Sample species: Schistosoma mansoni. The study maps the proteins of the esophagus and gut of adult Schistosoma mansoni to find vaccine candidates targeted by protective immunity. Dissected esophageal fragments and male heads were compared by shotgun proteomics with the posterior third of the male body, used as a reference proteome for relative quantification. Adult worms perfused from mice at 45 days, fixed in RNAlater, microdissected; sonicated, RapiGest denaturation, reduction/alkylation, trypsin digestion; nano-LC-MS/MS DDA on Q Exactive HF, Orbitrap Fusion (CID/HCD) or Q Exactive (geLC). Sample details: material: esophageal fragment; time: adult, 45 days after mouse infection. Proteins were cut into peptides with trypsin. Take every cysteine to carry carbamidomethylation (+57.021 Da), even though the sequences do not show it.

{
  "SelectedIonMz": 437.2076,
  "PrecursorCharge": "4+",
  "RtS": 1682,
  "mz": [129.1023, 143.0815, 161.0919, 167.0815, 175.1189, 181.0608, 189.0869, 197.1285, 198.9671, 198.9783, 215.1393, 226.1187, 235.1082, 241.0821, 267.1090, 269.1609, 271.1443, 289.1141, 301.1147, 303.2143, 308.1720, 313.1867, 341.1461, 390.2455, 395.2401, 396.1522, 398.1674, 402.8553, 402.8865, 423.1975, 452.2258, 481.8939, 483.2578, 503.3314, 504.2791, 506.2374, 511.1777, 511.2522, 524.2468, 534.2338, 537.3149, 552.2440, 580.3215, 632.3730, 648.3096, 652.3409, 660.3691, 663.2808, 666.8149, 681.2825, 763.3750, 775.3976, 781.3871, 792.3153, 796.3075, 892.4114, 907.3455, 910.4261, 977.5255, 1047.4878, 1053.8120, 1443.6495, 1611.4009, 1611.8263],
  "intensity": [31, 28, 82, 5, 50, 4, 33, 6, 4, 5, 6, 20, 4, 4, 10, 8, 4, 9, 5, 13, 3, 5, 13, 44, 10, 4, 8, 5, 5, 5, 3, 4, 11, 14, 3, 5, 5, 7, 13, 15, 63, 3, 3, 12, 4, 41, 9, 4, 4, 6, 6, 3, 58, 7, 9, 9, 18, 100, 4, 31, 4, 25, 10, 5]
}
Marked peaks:
ion	m/z
y1+	175.1189
y2+	303.2143
y3+	390.2455
y4+	537.3149
y4++	269.1609
y5+	652.3409
y6+	781.3871
y7+	910.4261
y8+	1047.4878
y8++	524.2468
y11++	666.8149
b2+	189.0869
y6-H2O+	763.3750
y7-H2O+	892.4114
y12-NH3+	1443.6495
a2+	161.0919
int. PQ	226.1187
int. FS	235.1082
int. HE	267.1090
int. QDG	301.1147
int. GLH	308.1720
int. PQD	341.1461
int. HEE	396.1522
int. PQDG	398.1674
int. DGLH	423.1975
int. HEED	511.1777
int. PQDGL	511.2522
int. PQDGLH	648.3096
Ranked matches:
  TSPQDGLHEEDFSKR, secure
PTMs: none
Formula: C73H112N22O28
Calculated mass: 1744.8016 Da
Precursor error: -0.2 ppm
Bonds covered: 10 of 14
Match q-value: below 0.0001
Measured neutral mass: 1744.801 Da